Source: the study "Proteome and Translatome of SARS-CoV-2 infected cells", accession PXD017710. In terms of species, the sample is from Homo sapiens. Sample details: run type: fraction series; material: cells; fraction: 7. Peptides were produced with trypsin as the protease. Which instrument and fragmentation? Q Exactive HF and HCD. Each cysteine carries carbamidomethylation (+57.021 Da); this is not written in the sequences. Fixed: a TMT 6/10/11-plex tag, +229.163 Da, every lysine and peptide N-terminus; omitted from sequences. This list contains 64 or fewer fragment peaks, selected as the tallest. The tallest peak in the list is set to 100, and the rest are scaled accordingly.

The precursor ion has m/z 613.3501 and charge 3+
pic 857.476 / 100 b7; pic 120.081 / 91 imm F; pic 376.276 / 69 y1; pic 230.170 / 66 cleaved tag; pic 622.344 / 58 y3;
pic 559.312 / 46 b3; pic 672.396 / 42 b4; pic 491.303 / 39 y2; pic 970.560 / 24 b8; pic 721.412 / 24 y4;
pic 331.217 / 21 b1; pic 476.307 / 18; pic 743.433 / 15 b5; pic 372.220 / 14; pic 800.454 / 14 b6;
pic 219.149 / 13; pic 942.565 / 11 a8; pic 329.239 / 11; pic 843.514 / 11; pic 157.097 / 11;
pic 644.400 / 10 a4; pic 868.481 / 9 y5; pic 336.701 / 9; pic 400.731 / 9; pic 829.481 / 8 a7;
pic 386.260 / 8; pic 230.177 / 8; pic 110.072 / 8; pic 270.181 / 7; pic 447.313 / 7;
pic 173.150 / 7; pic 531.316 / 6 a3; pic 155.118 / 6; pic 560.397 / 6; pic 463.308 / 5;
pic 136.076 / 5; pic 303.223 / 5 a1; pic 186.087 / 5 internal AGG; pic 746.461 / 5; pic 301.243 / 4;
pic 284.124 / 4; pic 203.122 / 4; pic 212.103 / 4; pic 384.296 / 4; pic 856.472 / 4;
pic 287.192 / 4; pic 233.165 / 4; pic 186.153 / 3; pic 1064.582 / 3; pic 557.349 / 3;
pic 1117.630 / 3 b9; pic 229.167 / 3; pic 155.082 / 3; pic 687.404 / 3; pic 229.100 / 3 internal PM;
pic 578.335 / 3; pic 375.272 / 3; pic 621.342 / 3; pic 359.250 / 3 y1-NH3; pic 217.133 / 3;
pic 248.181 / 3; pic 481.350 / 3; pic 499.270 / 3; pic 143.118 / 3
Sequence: TPMIAGGLFVMDK [0.99]
Mods: only the fixed ones
Chemical formula: C78[13C]8H142N16[15N]2O21S2
Calculated monoisotopic mass: 1837.0247 Da
Matched intensity: 74%
Bond coverage: 11 of 12
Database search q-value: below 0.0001
Source protein: Polypeptide N-acetylgalactosaminyltransferase 2 (GALNT2, Q10471)
Position in protein: 303-315
Precursor neutral mass: 1837.028 Da
Stretches of unproven order: P2-M3